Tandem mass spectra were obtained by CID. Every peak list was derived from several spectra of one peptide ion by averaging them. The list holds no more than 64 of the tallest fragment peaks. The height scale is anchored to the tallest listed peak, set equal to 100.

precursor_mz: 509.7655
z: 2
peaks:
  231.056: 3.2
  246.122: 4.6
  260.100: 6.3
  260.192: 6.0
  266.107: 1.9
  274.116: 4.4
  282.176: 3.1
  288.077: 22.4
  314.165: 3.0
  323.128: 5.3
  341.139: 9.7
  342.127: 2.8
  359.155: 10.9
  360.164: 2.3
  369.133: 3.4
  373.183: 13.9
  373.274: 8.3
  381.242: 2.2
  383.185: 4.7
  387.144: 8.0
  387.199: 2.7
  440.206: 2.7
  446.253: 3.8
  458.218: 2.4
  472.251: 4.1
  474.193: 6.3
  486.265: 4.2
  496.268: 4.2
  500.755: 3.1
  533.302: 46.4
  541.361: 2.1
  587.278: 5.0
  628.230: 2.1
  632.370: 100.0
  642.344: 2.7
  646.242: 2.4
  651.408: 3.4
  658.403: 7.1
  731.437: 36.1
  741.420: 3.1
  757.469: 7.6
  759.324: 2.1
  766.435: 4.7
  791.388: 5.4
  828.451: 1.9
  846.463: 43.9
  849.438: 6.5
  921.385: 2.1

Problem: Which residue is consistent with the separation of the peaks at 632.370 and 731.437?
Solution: The gap equals 99.067 and corresponds to valine (V), which has a residue mass of 99.068.

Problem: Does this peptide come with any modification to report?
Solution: Yes, the peptide bears carbamidomethylation on C6.

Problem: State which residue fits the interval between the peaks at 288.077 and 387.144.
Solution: Measured gap 99.067 versus residue mass 99.068: a match to valine (V).

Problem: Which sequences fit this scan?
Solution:
1) GDDVVC(cam)IIK, confident, 99%

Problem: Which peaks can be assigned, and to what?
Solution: 632.370: y5 | 533.302: y4 | 846.463: y7 | 731.437: y6 | 288.077: b3 | 373.183: int VC(cam)I | 359.155: a4 | 373.274: y3 | 387.144: b4 | 474.193: int DVVC(cam) | 260.100: int VC(cam) | 260.192: y2 | 246.122: int C(cam)I-CO | 274.116: int C(cam)I | 486.265: int VC(cam)II | 472.251: int VVC(cam)I | 369.133: b4-H2O | 231.056: int DD | 500.755: prec-H2O^2 | 314.165: int DVV | 387.199: int C(cam)II | 646.242: b6 | 360.164: a4+i | 759.324: b7 | 628.230: b6-H2O | 828.451: y7-H2O

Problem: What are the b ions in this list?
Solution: b3, b4, b6 and b7.